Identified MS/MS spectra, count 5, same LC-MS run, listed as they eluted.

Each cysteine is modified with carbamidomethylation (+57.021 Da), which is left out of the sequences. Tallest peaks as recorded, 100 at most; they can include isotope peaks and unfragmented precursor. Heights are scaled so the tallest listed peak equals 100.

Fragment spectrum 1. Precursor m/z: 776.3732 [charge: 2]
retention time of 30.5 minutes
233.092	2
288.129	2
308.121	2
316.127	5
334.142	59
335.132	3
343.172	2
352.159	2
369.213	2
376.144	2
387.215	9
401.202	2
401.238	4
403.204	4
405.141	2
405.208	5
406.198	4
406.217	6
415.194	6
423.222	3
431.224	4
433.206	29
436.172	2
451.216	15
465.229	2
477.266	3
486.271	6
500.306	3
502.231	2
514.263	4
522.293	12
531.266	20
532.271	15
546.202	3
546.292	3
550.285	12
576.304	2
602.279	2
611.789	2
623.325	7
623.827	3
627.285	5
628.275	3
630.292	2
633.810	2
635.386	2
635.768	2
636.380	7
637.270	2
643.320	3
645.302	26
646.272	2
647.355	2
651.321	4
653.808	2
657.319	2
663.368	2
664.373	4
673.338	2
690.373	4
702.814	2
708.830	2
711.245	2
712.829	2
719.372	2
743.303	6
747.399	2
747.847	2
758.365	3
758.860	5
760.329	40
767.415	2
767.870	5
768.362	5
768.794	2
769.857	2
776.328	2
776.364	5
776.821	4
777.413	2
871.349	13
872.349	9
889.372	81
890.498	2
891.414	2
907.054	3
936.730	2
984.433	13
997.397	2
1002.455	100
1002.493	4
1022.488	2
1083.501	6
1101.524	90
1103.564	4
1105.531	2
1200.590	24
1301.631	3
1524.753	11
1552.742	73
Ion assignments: y3+ at 403.204, y4+ at 531.266, y5+ at 645.302, y6+ at 760.329, y7+ at 889.372, y8+ at 1002.455, y9+ at 1101.524, y10+ at 1200.590, y11+ at 1301.631, y11++ at 651.321, b4+ at 451.216, b5+ at 550.285, b6+ at 663.368, y5-NH3+ at 628.275, y6-NH3+ at 743.303, y8-H2O+ at 984.433, y9-H2O+ at 1083.501, b2-H2O+ at 233.092, b3-H2O+ at 334.142, b4-H2O+ at 433.206, a4+ at 423.222, a5+ at 522.293, y4+ M+1 at 532.271
Sequence: YSTVVLEDNQNNR (prob. 0.99)

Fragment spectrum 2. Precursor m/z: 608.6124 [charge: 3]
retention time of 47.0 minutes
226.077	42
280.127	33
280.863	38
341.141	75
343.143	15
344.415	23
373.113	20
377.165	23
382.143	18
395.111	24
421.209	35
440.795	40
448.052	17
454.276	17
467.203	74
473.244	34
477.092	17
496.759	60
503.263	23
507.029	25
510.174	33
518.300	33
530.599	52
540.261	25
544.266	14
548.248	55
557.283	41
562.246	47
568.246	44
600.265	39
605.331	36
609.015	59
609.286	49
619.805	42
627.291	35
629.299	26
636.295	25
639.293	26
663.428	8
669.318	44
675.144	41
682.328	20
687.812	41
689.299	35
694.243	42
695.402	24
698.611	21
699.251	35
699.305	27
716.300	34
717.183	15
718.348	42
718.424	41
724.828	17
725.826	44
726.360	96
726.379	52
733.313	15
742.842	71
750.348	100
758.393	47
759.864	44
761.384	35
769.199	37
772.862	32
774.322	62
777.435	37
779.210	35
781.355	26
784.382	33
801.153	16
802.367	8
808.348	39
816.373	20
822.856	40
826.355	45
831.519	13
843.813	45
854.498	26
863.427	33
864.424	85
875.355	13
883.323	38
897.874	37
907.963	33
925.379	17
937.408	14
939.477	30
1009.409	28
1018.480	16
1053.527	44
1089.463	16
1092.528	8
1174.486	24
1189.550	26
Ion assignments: y4+ at 540.261, y5+ at 627.291, y6+ at 726.360, y7+ at 863.427, y10++ at 619.805, y12++ at 750.348, b2+ at 226.077, b6+ at 699.305
Sequence: (-17.03)-QNVM(+15.99)NLDFHVSETYK (prob. 0.90)

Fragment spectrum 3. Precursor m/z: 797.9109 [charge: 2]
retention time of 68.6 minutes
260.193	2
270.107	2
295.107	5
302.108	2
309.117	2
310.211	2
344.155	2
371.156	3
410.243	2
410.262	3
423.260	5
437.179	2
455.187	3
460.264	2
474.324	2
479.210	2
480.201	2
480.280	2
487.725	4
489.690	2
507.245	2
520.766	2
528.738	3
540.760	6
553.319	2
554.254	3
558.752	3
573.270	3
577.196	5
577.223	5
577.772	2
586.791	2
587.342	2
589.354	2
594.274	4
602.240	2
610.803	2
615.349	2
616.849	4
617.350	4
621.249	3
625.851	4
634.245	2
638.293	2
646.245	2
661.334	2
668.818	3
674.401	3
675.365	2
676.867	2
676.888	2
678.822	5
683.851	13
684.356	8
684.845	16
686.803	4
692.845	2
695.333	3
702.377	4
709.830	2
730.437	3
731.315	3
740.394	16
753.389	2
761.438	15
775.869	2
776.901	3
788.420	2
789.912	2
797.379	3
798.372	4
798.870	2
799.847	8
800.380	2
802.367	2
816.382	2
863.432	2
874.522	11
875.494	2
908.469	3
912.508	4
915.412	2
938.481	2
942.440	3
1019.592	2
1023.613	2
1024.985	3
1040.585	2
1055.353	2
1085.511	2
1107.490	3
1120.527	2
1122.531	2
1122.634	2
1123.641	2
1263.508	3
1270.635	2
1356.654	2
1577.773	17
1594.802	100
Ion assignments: y2+ at 260.193, y4+ at 474.324, y6+ at 674.401, y7+ at 761.438, y8+ at 874.522, y10+ at 1122.634, y11++ at 625.851, y10-NH3++ at 553.319, y11-H2O++ at 616.849, b5-H2O+ at 455.187, b8-H2O+ at 816.382, y11-H2O++ M+1 at 617.350, y10+ M+1 at 1123.641
Sequence: GEGTQTFISAETLIK (prob. 0.90)

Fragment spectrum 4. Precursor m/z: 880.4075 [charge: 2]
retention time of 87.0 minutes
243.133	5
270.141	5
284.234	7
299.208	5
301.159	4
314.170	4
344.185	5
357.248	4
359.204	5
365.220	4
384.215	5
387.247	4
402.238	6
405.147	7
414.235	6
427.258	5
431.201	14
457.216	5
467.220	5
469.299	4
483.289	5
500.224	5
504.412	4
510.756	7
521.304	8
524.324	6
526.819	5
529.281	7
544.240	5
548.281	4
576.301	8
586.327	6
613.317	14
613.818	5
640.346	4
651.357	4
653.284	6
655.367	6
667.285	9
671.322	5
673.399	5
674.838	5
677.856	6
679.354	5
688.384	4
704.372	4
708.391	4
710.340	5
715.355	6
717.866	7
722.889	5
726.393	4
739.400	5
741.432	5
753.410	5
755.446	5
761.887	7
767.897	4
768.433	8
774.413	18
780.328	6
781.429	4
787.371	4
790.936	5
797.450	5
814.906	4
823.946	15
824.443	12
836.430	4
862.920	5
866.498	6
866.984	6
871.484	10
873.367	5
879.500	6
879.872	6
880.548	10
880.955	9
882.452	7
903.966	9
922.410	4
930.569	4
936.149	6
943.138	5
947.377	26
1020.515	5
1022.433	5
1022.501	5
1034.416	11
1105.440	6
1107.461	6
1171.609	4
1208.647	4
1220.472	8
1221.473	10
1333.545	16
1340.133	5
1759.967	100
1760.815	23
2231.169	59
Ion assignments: y5+ at 653.284, y7+ at 947.377, y8+ at 1034.416, y9+ at 1105.440, y10+ at 1220.472, y11+ at 1333.545, y11++ at 667.285, b4+ at 427.258, b6+ at 655.367, b7+ at 726.393, b7-H2O+ at 708.391, y10+ M+1 at 1221.473
Sequence: ALLELDASYMMEMSR (prob. 0.90)

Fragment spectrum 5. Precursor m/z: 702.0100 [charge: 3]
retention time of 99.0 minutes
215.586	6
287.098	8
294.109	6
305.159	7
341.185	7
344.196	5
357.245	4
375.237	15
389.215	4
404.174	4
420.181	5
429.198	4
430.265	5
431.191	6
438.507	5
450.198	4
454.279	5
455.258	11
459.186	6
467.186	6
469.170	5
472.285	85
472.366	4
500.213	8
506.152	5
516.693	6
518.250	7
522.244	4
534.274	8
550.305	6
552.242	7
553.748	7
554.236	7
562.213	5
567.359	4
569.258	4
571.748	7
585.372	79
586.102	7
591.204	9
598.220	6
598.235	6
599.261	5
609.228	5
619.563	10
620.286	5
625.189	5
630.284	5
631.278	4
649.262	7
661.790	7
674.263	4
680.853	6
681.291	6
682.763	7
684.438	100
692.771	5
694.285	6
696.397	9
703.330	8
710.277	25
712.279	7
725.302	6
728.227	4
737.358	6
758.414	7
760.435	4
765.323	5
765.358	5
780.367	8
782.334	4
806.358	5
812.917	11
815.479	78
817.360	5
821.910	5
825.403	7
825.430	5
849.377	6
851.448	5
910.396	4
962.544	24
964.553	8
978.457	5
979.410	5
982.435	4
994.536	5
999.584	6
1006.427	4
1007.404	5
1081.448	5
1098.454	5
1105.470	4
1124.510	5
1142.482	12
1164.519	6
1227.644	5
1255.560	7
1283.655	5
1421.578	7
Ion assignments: y3+ at 375.237, y4+ at 472.285, y5+ at 585.372, y6+ at 684.438, y7+ at 815.479, y8+ at 962.544, b6+ at 710.277, b10+ at 1142.482, y4-H2O+ at 454.279, y4-NH3+ at 455.258, y5-H2O+ at 567.359, a3+ at 305.159, internal MVI at 344.196
Sequence: NAFTEM(+15.99)LGDFFMVIPSIR (prob. 0.90)

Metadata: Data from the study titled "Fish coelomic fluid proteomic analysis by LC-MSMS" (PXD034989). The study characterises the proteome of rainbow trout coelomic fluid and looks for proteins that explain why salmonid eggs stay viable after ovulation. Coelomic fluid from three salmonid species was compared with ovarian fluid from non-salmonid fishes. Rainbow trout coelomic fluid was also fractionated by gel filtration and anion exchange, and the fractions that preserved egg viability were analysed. The proteins had been digested by trypsin. Which instrument? timsTOF Pro.